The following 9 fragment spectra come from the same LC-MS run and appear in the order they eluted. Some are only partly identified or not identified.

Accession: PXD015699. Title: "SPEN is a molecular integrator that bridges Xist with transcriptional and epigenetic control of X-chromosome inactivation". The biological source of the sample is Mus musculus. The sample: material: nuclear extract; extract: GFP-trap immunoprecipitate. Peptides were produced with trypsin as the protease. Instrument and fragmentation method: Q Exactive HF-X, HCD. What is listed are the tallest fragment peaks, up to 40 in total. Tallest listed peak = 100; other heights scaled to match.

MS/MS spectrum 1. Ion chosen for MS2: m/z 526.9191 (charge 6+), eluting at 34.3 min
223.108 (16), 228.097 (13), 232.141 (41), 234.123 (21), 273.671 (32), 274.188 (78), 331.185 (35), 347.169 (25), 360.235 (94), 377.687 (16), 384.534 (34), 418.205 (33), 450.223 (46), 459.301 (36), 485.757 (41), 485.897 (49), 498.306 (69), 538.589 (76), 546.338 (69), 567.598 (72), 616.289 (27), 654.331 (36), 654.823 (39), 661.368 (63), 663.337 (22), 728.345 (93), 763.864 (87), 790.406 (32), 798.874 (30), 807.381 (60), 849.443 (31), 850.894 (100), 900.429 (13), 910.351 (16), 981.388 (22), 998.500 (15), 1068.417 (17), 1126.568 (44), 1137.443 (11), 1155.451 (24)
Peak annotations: none
Best match: none found

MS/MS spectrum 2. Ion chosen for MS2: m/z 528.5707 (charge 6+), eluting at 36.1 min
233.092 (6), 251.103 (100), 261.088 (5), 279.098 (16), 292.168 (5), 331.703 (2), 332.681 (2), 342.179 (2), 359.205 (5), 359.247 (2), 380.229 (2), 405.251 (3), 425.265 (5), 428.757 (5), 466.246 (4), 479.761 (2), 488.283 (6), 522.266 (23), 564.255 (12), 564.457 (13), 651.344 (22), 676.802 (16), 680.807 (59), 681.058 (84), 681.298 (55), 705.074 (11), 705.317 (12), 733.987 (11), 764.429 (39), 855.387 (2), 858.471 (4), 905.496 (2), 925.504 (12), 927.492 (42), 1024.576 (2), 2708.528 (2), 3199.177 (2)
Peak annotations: none
Best match: not identified
Seems to contain ions of: KYLYEIAR (2+), giving 292.168 = b2; 405.251 = b3; 488.283 = y4; 651.344 = y5; 764.429 = y6; 927.492 = y7

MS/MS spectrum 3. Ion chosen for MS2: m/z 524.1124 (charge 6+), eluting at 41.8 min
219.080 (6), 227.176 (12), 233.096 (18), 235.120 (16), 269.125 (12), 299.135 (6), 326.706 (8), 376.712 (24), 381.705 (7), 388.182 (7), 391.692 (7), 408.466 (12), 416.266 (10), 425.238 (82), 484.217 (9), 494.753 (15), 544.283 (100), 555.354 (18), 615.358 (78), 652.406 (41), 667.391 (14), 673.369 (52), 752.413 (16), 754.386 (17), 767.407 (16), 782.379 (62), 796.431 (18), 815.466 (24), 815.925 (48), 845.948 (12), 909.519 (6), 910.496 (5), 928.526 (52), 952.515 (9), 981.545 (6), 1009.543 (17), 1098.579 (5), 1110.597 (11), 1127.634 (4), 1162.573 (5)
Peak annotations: 416.266 = y3; 615.358 = y5; 752.413 = y6; 376.712 = y6^2; 425.238 = y7^2; 1162.573 = y10; 767.407 = y13^2; 815.925 = y14^2; 544.283 = y14^3; 388.182 = b4; 269.125 = b3-18; 484.217 = b6-18; 845.948 = b17-17^2; 235.120 = internal-PH
Best match: GTQTGGVEQTRLPAIPTNRPSEPHAQLQR - good
Theoretical neutral mass: 3138.6283 Da | Error: +0.8 ppm | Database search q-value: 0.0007 | Organism: Mus musculus

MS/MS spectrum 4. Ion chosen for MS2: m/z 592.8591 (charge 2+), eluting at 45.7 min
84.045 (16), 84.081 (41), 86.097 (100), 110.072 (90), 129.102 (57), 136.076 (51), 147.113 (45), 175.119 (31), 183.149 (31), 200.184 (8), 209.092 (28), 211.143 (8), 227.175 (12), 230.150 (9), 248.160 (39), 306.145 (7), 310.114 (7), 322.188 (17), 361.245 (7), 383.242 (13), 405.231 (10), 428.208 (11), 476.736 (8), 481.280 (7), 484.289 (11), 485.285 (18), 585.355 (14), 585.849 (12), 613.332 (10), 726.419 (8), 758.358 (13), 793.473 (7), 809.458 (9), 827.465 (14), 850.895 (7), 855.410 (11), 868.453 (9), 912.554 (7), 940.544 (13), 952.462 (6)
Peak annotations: none
Best match: not identified

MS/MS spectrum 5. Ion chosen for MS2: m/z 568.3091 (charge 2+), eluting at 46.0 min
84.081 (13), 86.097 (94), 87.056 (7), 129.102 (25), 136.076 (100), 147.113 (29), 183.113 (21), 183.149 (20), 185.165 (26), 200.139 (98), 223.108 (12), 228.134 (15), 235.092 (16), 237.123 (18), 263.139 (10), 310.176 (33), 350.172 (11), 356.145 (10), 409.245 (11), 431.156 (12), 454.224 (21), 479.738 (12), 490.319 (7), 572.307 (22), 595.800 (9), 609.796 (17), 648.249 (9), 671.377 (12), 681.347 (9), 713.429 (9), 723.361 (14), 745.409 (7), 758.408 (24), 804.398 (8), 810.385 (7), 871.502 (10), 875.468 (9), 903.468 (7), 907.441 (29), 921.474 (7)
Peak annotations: none
Best match: unassigned
Seems to contain ions of: ESYSVYVYK (2+), giving 147.113 = y1; 310.176 = y2; 409.245 = y3; 572.307 = y4; 671.377 = y5; 758.408 = y6; 921.474 = y7

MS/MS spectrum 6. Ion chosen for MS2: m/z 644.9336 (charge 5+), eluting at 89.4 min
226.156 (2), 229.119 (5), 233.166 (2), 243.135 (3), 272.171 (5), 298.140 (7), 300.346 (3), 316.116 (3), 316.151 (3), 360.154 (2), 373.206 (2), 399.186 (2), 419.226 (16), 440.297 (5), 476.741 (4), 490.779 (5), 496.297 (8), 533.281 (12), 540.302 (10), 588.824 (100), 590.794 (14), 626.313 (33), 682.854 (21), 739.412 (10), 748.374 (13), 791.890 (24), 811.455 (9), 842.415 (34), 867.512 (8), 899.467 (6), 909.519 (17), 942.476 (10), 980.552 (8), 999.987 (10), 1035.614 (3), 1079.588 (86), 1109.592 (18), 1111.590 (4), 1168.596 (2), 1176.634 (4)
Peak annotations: 272.171 = y2; 419.226 = y8^2; 476.741 = y9^2; 533.281 = y10^2; 590.794 = y11^2; 626.313 = y12^2; 682.854 = y13^2; 748.374 = y14^2; 791.890 = y15^2; 842.415 = y16^2; 942.476 = y18^2; 999.987 = y19^2; 440.297 = b4; 909.519 = b9; 980.552 = b10; 490.779 = b10^2; 1109.592 = b11; 229.119 = internal-LD; 243.135 = internal-EI; 298.140 = internal-SLD-18; 316.116 = internal-DAE; 316.151 = internal-SLD
Best match: GIIRPGSLDAEIDSLTSMLADLDGGRSHAPR - firm
Theoretical neutral mass: 3219.6306 Da | Error: +0.3 ppm | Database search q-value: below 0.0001 | Organism: Mus musculus

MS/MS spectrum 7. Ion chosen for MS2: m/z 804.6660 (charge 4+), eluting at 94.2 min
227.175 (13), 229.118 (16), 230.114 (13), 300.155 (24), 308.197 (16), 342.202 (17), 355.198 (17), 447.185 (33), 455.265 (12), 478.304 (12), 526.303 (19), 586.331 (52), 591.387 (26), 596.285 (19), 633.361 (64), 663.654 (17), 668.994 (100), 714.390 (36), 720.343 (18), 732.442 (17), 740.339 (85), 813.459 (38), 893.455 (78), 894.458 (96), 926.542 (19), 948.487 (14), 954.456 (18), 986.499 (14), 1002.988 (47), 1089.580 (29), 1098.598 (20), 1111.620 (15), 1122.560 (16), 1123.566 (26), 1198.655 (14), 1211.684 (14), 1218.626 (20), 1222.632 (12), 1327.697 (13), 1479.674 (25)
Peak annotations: 720.343 = y6; 1479.674 = y13; 740.339 = y13^2; 954.456 = y17^2; 1002.988 = y18^2; 668.994 = y18^3; 230.114 = b3; 1098.598 = b11; 1211.684 = b12; 308.197 = internal-PPL; 455.265 = internal-FPPL; 478.304 = internal-PPLLG; 526.303 = internal-PPLFA; 591.387 = internal-PPLLGI
Best match: AGTPFFPPLLGIPPLFAPPAQNHDSSFHSR - tentative
Probably mixed in: LLDFGSLSNLQVTQPTVGMNFK (3+), giving 227.175 = b2; 342.202 = b3; 596.285 = y5; 893.455 = y8; 1122.560 = y10

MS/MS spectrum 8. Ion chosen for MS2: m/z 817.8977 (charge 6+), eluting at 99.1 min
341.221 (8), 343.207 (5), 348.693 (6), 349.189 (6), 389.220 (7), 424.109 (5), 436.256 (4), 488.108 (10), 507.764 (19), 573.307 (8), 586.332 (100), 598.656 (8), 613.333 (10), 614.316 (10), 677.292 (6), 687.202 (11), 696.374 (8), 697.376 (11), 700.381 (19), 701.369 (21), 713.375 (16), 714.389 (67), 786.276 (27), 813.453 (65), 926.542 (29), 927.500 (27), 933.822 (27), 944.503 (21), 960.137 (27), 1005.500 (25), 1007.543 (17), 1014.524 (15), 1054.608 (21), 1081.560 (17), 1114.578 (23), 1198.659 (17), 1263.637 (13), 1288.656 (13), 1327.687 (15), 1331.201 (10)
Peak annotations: none
Best match: unknown

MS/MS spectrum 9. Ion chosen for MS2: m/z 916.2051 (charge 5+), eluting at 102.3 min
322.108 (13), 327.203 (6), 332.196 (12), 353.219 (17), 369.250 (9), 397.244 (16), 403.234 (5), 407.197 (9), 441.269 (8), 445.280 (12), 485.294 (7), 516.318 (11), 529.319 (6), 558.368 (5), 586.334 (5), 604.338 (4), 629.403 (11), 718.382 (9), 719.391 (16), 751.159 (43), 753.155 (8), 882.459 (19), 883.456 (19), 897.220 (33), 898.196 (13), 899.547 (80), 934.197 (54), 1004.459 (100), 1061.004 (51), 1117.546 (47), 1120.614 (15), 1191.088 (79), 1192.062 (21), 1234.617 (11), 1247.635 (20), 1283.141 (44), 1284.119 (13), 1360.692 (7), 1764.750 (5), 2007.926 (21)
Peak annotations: none
Best match: unidentified